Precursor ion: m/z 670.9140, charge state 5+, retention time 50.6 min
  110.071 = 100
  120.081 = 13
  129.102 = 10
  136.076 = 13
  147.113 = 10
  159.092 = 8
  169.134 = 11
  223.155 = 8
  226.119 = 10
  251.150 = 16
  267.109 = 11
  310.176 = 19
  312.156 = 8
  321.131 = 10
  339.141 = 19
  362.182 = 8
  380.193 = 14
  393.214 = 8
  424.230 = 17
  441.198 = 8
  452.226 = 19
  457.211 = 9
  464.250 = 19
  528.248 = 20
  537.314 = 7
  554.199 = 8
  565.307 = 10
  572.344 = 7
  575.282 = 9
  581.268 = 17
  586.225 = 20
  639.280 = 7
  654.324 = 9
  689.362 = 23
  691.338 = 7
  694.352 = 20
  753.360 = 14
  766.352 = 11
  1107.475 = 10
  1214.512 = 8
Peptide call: LSNHLEPVDELHWDDVIHEGFDPQAM(ox)YK
Probability: 0.90
Modifications: oxidation on M26
Precursor error: -0.4 ppm
Cleavages seen: 8 of 27
Protein: Tyrosinase copper-binding domain-containing protein (O3P69_015327, A0AAW0T520)
Protein's organism: Scylla paramamosain
Interpreted peaks: y1 (147.113), y2 (310.176), y3 (457.211), y4 (528.248), y6 (753.360), b4 (452.226), b5 (565.307), b6 (694.352), y1-H2O (129.102), y3-CH4SO (393.214), y4-CH4SO (464.250), y5-NH3 (639.280), y6-CH4SO (689.362), a4 (424.230), a5 (537.314), int(HL-CO) (223.155), int(PQ) (226.119), int(HL) (251.150), int(HE) (267.109), int(PVD) (312.156), int(SNH-H2O) (321.131), int(SNH) (339.141), int(HLE-H2O) (362.182), int(HLE) (380.193), int(EPVD) (441.198), int(HWDD) (554.199), int(PVDELH) (691.338), Imm-H (110.071), Imm-F (120.081), Imm-Y (136.076), Imm-W (159.092)

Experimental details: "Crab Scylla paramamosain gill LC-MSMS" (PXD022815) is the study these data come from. Taxon: Scylla paramamosain. Label-free proteomics of mud crab gills to study responses to low (5 ppt) and high (33 ppt) salinity compared with 25 ppt control, after 6 hours and 10 days of exposure. Three individuals per group were sampled. The protease here was trypsin. Instrument: Orbitrap Fusion Lumos (fragmentation by HCD).